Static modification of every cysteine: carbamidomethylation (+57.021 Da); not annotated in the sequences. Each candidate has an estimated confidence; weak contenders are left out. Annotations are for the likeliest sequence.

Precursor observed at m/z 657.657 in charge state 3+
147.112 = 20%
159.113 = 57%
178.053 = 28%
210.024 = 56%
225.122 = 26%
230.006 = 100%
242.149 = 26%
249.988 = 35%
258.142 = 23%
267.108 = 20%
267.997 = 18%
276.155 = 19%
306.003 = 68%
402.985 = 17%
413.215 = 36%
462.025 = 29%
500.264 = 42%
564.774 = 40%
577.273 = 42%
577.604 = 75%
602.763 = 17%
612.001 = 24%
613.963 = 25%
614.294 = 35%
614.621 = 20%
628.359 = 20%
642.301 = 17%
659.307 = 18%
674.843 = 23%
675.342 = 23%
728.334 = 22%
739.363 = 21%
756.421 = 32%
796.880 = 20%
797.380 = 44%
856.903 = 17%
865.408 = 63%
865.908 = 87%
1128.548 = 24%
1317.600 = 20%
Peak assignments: 147.112 = y1 +K; 276.155 = y2 +E; 413.215 = y3 +H; 674.843 = y10 2+; 739.363 = y11 2+ +E; 796.880 = y12 2+ +D; 865.408 = y13 2+ +H; 577.273 = y13 3+; 242.149 = b2 +LQ; 258.142 = y2-H2O; 856.903 = y13-NH3 2+; 225.122 = b2-NH3; 577.604 = y13 3+ M+1; 675.342 = y10 2+ M+1; 865.908 = y13 2+ M+1
Peptide: LQHDEMRQPFYIHEK
Chance of being right: 0.99
Modified residues: none | Calculated monoisotopic mass: 1969.9469 Da | Share of listed intensity explained: 39% | Cleavages seen: 7 of 14 | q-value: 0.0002 | Neutral mass: 1969.949 Da

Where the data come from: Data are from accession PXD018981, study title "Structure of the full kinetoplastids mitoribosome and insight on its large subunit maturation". The study covers Leishmania tarentolae and Trypanosoma cruzi cruzi. The protease used was trypsin. Spectrometer: Q Exactive.